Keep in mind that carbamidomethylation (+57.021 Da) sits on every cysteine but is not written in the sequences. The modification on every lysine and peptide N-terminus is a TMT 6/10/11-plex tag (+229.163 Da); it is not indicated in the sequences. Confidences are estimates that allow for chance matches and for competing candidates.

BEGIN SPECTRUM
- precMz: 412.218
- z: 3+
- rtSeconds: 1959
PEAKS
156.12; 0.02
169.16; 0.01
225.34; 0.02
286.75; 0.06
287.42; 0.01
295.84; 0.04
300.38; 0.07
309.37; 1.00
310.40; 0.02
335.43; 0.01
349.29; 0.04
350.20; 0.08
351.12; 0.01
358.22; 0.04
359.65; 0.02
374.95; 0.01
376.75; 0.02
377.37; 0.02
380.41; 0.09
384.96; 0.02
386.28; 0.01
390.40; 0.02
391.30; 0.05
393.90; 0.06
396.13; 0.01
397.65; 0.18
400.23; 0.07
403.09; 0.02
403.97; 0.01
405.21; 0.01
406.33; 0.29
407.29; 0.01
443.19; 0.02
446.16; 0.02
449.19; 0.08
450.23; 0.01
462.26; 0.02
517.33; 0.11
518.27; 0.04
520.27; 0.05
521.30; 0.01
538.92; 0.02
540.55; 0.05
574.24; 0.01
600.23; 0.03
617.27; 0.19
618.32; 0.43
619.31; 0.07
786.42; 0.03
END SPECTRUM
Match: SEATPAVGHH
Confidence: 99%
Modified residues: only the fixed ones
Formula: C50[13C]4H84N15[15N]O17
Monoisotopic mass: 1233.6305 Da
Cleavages seen: 6 of 9
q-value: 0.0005
Taxon: Paratrimastix pyriformis
Termini: one end was not made by the enzyme
Interpreted peaks: 156.12: y(1) | 350.20: y(3) | 449.19: y(4) | 520.27: y(5) | 617.27: y(6) | 309.37: y(6)²⁺ | 359.65: y(7)²⁺ | 517.33: b(3) | 618.32: b(4) | 358.22: b(5)²⁺ | 786.42: b(6) | 393.90: b(6)²⁺ | 443.19: b(7)²⁺ | 349.29: b(5)-H2O²⁺ | 406.33: p-H2O³⁺ | 351.12: y(3) M+1 | 450.23: y(4) M+1 | 518.27: b(3) M+1 | 521.30: y(5) M+1 | 619.31: b(4) M+1

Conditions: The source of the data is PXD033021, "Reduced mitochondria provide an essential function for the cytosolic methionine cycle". Sample organism: Paratrimastix pyriformis. Sample conditions: material: cells; tmt channels: differential centrifugation subcellular fractions (LOPIT). Protein cleavage by trypsin. Fragmentation was carried out by CID, with Orbitrap Fusion as the instrument. Low-resolution MS/MS; allow 0.5 m/z on fragment masses.